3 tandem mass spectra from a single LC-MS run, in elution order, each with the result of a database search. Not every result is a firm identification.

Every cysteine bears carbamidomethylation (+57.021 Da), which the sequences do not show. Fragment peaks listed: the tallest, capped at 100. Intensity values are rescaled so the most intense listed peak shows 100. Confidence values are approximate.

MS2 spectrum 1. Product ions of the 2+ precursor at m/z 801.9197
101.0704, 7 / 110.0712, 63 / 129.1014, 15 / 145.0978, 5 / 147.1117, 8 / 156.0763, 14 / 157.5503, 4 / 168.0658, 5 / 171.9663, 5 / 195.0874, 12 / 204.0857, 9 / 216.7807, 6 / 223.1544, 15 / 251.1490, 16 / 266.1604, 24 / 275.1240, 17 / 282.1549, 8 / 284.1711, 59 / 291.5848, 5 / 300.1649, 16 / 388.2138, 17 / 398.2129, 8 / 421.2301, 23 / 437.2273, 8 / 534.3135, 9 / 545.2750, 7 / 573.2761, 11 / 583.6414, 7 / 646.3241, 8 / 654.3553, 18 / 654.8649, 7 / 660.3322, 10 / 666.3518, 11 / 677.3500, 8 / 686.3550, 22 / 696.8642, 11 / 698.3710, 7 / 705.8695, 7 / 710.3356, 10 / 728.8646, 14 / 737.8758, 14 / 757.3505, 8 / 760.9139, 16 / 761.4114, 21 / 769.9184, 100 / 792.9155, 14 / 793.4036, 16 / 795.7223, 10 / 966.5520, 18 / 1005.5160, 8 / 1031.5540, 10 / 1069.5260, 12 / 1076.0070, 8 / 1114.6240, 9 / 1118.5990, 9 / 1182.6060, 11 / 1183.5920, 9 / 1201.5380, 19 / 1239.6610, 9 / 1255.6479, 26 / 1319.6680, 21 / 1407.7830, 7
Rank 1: SKGH(+15.99)FHM(+15.99)IVIHHK
Certainty: weak, 50%
Other candidates: another sequence or form - weak, 50%
Peak assignments:
110.0712 → imm(H)
129.1014 → y_1-H2O
147.1117 → y_1
266.1604 → y_2-H2O
284.1711 → y_2
421.2301 → y_3
534.3135 → y_4
573.2761 → b_5
660.3322 → b_11^2
710.3356 → b_6
728.8646 → b_12^2
769.9184 → parent-CH4SO^2
792.9155 → parent-H2O^2
793.4036 → parent-NH3^2
1069.5260 → b_9
1182.6060 → b_10
1319.6680 → b_11

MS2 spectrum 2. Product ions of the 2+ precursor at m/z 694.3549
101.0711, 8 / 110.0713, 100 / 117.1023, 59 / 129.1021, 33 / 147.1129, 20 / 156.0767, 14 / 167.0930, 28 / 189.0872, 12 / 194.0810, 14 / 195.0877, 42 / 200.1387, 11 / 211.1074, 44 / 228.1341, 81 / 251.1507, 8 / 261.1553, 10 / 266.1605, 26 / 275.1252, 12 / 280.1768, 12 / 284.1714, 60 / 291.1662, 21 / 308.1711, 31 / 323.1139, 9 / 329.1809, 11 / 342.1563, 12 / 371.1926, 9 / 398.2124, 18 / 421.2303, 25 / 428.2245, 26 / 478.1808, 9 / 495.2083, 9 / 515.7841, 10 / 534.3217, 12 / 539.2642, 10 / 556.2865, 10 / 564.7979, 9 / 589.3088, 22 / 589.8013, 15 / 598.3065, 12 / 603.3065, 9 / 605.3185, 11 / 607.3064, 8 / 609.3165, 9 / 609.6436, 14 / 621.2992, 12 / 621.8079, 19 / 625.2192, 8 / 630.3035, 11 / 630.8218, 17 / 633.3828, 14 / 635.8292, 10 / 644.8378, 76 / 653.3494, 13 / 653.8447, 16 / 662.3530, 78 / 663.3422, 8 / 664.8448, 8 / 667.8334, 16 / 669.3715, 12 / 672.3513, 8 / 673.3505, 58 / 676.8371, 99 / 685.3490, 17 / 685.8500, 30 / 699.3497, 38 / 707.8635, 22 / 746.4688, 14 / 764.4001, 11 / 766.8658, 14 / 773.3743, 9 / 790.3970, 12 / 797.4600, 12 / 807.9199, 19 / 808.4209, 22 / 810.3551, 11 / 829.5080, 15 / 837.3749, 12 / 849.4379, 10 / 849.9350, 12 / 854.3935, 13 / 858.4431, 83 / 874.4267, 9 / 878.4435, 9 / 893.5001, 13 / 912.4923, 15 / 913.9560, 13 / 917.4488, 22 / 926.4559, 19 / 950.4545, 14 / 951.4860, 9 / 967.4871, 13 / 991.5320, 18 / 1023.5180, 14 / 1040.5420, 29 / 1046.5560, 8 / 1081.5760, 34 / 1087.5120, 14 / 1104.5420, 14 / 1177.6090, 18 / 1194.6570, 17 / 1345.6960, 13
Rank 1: GHFH(+15.99)M(+15.99)IVIHHK
Certainty: moderate, 75%
Other candidates: another sequence or form - very weak, 25%
Peak assignments:
110.0713 → imm(H)
129.1021 → y_1-H2O
147.1129 → y_1
167.0930 → a_2
195.0877 → b_2
266.1605 → y_2-H2O
284.1714 → y_2
342.1563 → b_3
421.2303 → y_3
495.2083 → b_4
621.2992 → b_10^2
633.3828 → y_5
662.3530 → parent-CH4SO^2
685.3490 → parent-H2O^2
685.8500 → parent-NH3^2
746.4688 → y_6
790.3970 → b_7-CH4SO
829.5080 → y_7-CH4SO
854.3935 → b_7
893.5001 → y_7
967.4871 → b_8
1040.5420 → b_9-CH4SO
1046.5560 → y_8
1104.5420 → b_9
1177.6090 → b_10-CH4SO

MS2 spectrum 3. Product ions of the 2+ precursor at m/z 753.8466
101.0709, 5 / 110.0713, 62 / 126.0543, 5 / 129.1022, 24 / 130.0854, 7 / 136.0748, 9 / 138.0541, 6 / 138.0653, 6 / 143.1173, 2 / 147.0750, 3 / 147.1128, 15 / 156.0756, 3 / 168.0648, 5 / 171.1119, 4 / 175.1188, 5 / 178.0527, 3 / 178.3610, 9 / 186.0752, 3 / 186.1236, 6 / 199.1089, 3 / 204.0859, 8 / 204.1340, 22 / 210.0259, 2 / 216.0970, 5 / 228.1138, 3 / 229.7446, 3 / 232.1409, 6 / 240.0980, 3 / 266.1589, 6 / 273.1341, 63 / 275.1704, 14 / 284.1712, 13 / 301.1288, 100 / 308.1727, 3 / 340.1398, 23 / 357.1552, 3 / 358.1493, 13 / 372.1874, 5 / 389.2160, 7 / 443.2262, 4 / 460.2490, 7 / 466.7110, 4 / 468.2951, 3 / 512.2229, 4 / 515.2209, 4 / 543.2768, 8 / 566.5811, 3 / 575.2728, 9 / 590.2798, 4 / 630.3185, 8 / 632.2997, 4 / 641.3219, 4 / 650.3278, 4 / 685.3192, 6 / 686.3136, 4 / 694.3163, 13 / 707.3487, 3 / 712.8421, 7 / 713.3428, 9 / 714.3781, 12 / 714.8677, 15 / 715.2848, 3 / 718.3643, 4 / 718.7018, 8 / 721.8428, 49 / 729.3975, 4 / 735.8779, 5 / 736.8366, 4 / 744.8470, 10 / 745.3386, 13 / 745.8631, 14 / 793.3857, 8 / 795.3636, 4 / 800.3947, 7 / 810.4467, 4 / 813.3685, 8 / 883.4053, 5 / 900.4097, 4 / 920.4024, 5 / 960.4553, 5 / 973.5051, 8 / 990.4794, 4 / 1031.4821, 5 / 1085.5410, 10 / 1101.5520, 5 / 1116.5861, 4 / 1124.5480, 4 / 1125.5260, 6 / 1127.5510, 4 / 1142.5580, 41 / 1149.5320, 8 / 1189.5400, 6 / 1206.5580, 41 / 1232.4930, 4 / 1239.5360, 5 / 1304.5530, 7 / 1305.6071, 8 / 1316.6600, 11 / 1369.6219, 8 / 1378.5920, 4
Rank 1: HYGPGW(+15.99)VSM(+15.99)ANAGK
Certainty: moderate, 65%
Other candidates: HYGP(+15.99)GWVSM(+15.99)ANAGK - very weak, 10%; another sequence or form - very weak, 25%
Localization is not certain.
Peak assignments under the best match:
110.0713 → imm(H)
129.1022 → y_1-H2O
130.0854 → y_1-NH3
136.0748 → imm(Y)
147.1128 → y_1
186.1236 → y_2-H2O
204.1340 → y_2
273.1341 → a_2
275.1704 → y_3
301.1288 → b_2
340.1398 → b_3-H2O
357.1552 → internal PGW(+15.99)
358.1493 → b_3
372.1874 → y_4-NH3
389.2160 → y_4
443.2262 → y_5-NH3
460.2490 → y_5
512.2229 → b_5
515.2209 → b_9-H2O^2
575.2728 → y_11^2
630.3185 → y_7-CH4SO
685.3192 → y_13^2
694.3163 → y_7
721.8428 → parent-CH4SO^2
744.8470 → parent-H2O^2
745.3386 → parent-NH3^2
793.3857 → y_8
795.3636 → b_7-H2O
813.3685 → b_7
900.4097 → b_8
1085.5410 → y_11-CH4SO
1142.5580 → y_12-CH4SO
1149.5320 → y_11
1189.5400 → y_12-NH3
1206.5580 → y_12
1232.4930 → b_11
1369.6219 → y_13

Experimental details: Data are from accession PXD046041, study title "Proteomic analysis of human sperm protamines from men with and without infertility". Sample organism: Homo sapiens. Experimental condition: material: sperm; extract: acid-extracted protamines, gel bands of protamine 1 and 2. Proteins were proteolysed with trypsin. Run on Orbitrap Fusion Lumos.